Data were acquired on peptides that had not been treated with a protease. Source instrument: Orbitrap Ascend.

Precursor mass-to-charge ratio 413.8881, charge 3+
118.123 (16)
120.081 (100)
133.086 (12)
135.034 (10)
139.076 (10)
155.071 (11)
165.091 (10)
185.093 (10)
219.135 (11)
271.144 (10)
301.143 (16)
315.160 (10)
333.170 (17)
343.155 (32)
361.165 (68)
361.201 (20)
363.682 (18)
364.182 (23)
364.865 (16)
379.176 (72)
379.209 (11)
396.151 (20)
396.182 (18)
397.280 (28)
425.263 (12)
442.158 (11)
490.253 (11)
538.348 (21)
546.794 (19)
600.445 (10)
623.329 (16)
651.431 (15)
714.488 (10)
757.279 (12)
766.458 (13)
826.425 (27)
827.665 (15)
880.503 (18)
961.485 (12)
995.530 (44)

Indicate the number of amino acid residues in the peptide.
The peptide is 10 residues long.

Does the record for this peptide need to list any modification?
No, none.

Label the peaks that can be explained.
F immonium = 120.081 | y9^3 = 364.865 | y3 = 425.263 | int. PDND = 442.158 | y4 = 538.348 | y9^2 = 546.794 | y5 = 651.431 | y6 = 766.458 | y7 = 880.503 | y8 = 995.530

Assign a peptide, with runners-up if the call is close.
FPDNDLLRHL
Chance of being right: 99%
Other candidates: none